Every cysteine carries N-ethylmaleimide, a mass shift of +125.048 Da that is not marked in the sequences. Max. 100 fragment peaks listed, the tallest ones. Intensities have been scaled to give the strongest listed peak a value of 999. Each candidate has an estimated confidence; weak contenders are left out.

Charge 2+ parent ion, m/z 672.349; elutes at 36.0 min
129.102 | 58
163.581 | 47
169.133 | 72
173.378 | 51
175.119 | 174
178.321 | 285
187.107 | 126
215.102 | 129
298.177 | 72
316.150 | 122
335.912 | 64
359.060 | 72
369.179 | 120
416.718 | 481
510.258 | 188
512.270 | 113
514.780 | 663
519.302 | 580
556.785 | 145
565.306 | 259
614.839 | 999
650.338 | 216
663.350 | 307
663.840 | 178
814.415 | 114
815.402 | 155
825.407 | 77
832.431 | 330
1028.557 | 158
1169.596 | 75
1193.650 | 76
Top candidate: DVTPVPTDSTRR [high, 99%]
Molecular formula: C55H94N18O21 | Monoisotopic mass: 1342.6841 Da | Bonds covered: 6 of 11 | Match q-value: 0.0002 | Measured neutral mass: 1342.683 Da | Stretches of unproven order: P4-V5, P6-D8, S9-R11
Assigned peaks: 175.119 y1, 187.107 a2, 215.102 b2, 298.177 int. VTP, 316.150 b3, 416.718 y7++, 510.258 int. PVPTD, 512.270 b5, 514.780 y9++, 519.302 y4, 556.785 y10-NH3++, 565.306 y10++, 614.839 y11++, 663.350 precursor-H2O++, 663.840 precursor-NH3++, 814.415 y7-H2O, 815.402 y7-NH3, 825.407 b8, 832.431 y7, 1028.557 y9, 1169.596 b11

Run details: The study's record names Yarrowia lipolytica and Rhodotorula toruloides. Recorded for this sample: strain: IFO0880; material: cells; method: label-free data-dependent acquisition, Orbitrap Fusion Lumos. Protease used: trypsin. Ions fragmented via HCD.